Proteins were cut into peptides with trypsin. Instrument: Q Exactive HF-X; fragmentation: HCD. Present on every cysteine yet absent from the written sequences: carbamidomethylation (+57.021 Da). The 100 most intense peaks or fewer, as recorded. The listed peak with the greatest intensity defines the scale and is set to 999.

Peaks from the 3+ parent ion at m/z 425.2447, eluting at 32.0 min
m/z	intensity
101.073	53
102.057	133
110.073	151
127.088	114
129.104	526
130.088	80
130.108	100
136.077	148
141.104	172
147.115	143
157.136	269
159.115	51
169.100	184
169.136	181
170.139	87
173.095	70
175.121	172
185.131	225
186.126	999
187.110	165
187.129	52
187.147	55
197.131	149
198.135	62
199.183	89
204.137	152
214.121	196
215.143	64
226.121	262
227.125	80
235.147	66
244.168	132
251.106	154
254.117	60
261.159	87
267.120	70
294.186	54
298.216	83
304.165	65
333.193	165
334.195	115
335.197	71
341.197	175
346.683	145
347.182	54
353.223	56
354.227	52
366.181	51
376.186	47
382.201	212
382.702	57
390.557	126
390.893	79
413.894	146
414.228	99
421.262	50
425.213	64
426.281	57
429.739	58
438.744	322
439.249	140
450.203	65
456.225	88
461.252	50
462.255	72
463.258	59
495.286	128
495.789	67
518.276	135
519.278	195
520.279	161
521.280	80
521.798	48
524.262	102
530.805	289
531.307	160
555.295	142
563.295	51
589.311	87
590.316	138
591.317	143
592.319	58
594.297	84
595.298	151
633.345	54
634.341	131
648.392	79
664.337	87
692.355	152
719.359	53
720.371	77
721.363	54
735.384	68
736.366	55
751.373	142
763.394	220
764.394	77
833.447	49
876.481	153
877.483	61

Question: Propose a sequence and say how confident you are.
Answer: NVAIIAHVDHGK
Confidence: high

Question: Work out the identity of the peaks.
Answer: {"147.115": "y1", "204.137": "y2", "341.197": "y3", "456.225": "y4", "555.295": "y5", "692.355": "y6", "346.683": "y6 2+", "763.394": "y7", "382.201": "y7 2+", "876.481": "y8", "438.744": "y8 2+", "495.286": "y9 2+", "530.805": "y10 2+", "214.121": "b2", "129.104": "y1-H2O", "130.088": "y1-NH3", "187.110": "y2-NH3", "429.739": "y8-H2O 2+", "521.798": "y10-H2O 2+", "186.126": "a2", "298.216": "internal AII", "421.262": "internal IAHV", "110.073": "H immonium", "130.108": "y1-H2O isotope", "187.129": "a2 isotope", "347.182": "y6 2+ isotope", "382.702": "y7 2+ isotope", "439.249": "y8 2+ isotope", "495.789": "y9 2+ isotope", "531.307": "y10 2+ isotope", "764.394": "y7 isotope", "877.483": "y8 isotope"}

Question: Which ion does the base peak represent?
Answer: Ion: a2. m/z: 186.126. Corresponds to the first 2 residues (NV), charge 1+, minus CO.

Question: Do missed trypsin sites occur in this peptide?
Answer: None were missed.

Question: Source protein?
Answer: Large ribosomal subunit assembly factor BipA (typA, A0A2R8A0V0, Carnobacterium divergens), residues 9 to 20 (not unique: other genes encoding it, 2).

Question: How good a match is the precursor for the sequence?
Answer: Calculation gives m/z 425.2386, hence an error of +14.4 ppm.